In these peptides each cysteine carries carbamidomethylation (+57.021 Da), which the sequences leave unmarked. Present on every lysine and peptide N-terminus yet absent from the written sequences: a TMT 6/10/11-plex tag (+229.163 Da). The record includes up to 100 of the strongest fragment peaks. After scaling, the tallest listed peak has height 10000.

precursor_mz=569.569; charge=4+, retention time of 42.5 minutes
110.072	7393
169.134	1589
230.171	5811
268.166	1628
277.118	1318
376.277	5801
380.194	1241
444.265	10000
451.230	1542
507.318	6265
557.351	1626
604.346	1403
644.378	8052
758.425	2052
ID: VDLSNNPVAIEHIHMK, 0.90
Formula: C95[13C]8H169N25[15N]2O28S
Matched intensity: 95%
Cleavages seen: 7 of 15
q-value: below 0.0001
Ion assignments: 376.28 y1 | 507.32 y2 | 604.35 y8^2+ | 444.27 b2 | 557.35 b3 | 644.38 b4 | 758.43 b5 | 268.17 int PVA | 380.19 int IEH | 451.23 int AIEH | 110.07 H immonium | 230.17 intact tag

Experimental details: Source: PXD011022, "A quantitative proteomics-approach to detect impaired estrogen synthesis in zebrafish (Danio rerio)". Sample source (organism): Danio rerio. Sample conditions: material: testis; time: 21 days exposure. Digestion was done with trypsin. The measurements were made on Q Exactive.